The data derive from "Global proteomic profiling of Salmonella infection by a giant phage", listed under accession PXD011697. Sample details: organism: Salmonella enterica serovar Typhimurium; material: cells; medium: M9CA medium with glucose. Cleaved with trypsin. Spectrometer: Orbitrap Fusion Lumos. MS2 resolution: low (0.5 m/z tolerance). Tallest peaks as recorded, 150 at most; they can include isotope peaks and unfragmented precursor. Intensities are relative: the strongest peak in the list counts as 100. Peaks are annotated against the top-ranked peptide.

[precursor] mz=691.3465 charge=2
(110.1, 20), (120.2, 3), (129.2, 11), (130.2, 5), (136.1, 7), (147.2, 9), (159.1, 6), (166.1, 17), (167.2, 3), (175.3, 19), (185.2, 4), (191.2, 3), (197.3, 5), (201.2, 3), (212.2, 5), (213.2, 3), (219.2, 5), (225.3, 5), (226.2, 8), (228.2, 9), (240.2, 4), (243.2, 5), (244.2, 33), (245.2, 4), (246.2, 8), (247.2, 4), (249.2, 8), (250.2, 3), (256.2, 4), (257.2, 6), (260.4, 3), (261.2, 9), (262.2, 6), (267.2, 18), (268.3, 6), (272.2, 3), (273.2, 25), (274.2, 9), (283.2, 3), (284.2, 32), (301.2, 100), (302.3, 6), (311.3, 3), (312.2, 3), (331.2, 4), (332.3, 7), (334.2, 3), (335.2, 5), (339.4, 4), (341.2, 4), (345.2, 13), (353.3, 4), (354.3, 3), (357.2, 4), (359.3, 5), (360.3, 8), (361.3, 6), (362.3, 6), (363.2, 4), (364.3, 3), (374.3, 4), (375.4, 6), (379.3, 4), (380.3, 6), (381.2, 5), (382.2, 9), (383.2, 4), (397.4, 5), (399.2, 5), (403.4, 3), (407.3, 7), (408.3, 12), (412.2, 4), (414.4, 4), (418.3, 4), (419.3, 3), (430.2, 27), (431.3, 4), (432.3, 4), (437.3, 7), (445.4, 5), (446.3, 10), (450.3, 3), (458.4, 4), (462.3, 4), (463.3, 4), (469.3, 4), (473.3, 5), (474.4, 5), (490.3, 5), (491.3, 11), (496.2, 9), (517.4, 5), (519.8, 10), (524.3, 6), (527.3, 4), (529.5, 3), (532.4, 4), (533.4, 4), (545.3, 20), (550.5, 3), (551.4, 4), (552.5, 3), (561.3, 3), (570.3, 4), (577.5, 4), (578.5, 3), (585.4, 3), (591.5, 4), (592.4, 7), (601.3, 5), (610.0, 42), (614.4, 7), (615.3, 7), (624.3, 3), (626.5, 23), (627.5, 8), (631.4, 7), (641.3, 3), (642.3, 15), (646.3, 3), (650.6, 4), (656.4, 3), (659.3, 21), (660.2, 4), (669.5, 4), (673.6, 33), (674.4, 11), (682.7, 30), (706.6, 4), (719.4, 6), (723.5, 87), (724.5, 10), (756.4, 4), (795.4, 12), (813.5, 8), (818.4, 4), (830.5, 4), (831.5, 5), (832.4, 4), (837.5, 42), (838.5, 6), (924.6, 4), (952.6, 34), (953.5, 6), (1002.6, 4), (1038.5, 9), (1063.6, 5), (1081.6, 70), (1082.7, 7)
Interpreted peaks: Imm-H = 110.1; y1 = 175.3; y2-17 = 257.2; a2 = 273.2; b2-18 = 283.2; b2 = 301.2; y3 = 345.2; b3-18 = 412.2; b3 = 430.2; b3 isotope = 431.3; y4 = 458.4; b4-18 = 527.3; y5 = 529.5; b4 = 545.3; y11^2 = 610.0; y6 = 626.5; y6 isotope = 627.5; b5-18 = 641.3; b5-17 = 642.3; b5 = 659.3; b5 isotope = 660.2; prec-18^2 = 682.7; y7 = 723.5; y7 isotope = 724.5; b6 = 756.4; y8 = 837.5; y8 isotope = 838.5; y9 = 952.6; y9 isotope = 953.5; y10-18 = 1063.6; y10 = 1081.6; y10 isotope = 1082.7
Best match: YHEDNPPALAVR
ID confidence: 99%
Elemental formula: C61H92N18O19
Monoisotopic mass: 1380.6786 Da
Explained intensity: 48%
Backbone bonds with an ion: 10 of 11
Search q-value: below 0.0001